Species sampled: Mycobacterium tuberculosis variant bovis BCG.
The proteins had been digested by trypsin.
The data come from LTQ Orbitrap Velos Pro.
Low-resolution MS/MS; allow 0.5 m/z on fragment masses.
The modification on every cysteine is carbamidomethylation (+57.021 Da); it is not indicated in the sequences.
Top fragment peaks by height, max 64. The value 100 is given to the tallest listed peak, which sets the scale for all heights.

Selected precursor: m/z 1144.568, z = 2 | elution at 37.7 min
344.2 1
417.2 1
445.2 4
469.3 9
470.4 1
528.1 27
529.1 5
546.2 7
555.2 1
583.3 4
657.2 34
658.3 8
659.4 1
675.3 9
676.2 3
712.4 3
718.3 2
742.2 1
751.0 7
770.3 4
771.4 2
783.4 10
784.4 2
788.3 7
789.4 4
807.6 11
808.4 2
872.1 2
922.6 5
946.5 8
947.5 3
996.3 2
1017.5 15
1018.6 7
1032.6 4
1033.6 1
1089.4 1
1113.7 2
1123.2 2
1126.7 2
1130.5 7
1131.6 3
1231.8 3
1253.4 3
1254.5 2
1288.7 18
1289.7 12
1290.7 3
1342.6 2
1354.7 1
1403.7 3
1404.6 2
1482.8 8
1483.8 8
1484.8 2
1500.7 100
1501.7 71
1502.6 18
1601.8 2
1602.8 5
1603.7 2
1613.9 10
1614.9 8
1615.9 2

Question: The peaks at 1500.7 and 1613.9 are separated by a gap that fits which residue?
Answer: The gap is 113.2, which matches leucine or isoleucine (L/I), residue mass 113.1.

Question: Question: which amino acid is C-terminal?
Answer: It is lysine (K).

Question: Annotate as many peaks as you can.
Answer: y(4) at 469.3, y(5) +N at 583.3, y(6) +E at 712.4, y(7) +A at 783.4, y(8) +Y at 946.5, y(9) +A at 1017.5, y(11) +TI at 1231.8, y(12) +G at 1288.7, y(13) +D at 1403.7, y(14) +P at 1500.7, y(14)++ at 751.0, y(15) +L at 1613.9, y(15)++ at 807.6, y(16)++ +E at 872.1, y(17)++ +T at 922.6, b(3) +[-17.0265]-QWF at 445.2, b(4) +T at 546.2, b(5) +E at 675.3, b(6) +L at 788.3, b(12) at 1342.6, y(14)-H2O at 1482.8, y(14)-NH3 at 1483.8, b(4)-H2O at 528.1, b(5)-H2O at 657.2, b(6)-H2O at 770.3, b(11)-H2O at 1253.4, a(3) at 417.2, y(4) 13C at 470.4, b(5) 13C at 676.2, y(7) 13C at 784.4, b(6) 13C at 789.4, y(8) 13C at 947.5, y(9) 13C at 1018.6, y(12) 13C at 1289.7, y(13) 13C at 1404.6, y(14)-NH3 13C at 1484.8, y(14) 13C at 1501.7, y(15) 13C at 1614.9

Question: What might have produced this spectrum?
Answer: [-17.0265]-QWFTELPDGTIAYAENPPKK, 0.99